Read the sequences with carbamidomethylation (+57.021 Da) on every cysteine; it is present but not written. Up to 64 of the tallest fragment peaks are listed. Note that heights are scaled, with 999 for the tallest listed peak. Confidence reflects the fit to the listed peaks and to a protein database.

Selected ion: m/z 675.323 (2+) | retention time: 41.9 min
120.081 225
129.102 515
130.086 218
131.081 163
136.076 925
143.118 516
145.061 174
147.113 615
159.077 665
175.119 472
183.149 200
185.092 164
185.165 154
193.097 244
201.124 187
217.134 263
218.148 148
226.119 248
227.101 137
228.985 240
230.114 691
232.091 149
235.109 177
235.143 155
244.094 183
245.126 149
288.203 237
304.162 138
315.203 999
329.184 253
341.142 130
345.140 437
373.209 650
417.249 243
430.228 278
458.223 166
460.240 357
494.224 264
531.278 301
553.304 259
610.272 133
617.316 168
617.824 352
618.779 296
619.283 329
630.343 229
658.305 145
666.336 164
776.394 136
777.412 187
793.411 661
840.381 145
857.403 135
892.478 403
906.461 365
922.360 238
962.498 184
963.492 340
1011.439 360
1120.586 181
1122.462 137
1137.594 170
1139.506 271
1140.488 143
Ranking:
* LPQDW[Oxidation]TYDPAK (more likely than not, 70%)
Explained peaks: 147.113 y1, 218.148 y2, 315.203 y3, 430.228 y4, 1011.439 y8, 1139.506 y9, 618.779 y10^2, 129.102 y1-18, 130.086 y1-17, 201.124 y2-17, 1122.462 y9-17, 610.272 y10-17^2, 183.149 a2, 341.142 int PQD, 136.076 Imm-Y, 619.283 y10^2 isotope

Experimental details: Sample details: organism: Metallosphaera javensis; material: whole cells; treatment: none (host monoculture). Protease for the digest: trypsin. Instrument: Orbitrap Exploris 480; fragmentation: HCD.